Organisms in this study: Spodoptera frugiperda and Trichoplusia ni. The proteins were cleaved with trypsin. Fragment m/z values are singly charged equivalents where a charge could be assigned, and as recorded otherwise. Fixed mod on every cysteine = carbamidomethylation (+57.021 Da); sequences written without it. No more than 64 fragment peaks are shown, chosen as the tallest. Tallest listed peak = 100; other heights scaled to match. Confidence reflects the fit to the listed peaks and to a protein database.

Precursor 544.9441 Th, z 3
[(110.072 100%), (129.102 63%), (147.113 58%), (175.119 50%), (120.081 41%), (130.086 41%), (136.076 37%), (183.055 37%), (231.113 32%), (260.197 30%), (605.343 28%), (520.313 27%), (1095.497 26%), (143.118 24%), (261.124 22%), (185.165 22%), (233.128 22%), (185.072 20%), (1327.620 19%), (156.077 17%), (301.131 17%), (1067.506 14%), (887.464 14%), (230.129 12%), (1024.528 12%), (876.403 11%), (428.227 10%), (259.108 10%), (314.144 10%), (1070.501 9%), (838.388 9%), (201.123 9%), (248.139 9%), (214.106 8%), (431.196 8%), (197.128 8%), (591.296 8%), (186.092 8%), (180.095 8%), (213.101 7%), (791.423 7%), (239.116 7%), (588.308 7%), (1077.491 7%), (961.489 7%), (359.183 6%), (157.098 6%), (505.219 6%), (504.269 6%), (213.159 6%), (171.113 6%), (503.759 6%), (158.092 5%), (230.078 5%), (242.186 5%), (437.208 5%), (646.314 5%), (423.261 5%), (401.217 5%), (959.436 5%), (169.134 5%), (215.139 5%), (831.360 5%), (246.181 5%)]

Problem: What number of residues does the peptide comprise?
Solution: 13 amino acid residues.

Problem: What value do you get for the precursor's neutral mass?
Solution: 1631.810 Da, found by subtracting 1.00728 from the m/z and multiplying the difference by 3.

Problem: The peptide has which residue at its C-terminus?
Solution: K, that is, lysine.

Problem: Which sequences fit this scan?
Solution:
- QFGIYHTEHPYIK | 0.99

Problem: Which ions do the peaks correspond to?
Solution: 147.11 [y1], 260.20 [y2], 423.26 [y3], 520.31 [y4], 887.46 [y7], 1024.53 [y8], 129.10 [y1-H2O], 130.09 [y1-NH3], 242.19 [y2-H2O], 503.76 [y8-H2O^2], 259.11 [b2-NH3], 428.23 [b4-H2O], 591.30 [b5-H2O], 1095.50 [b9-H2O], 248.14 [a2], 143.12 [internal GI-CO], 171.11 [internal GI], 233.13 [internal PY-CO], 239.12 [internal HT], 261.12 [internal PY], 301.13 [internal YH], 505.22 [internal HTEH], 110.07 [imm(H)], 120.08 [imm(F)], 136.08 [imm(Y)]

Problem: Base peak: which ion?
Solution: m/z 110.072 is labelled imm(H), which refers to the immonium ion of histidine.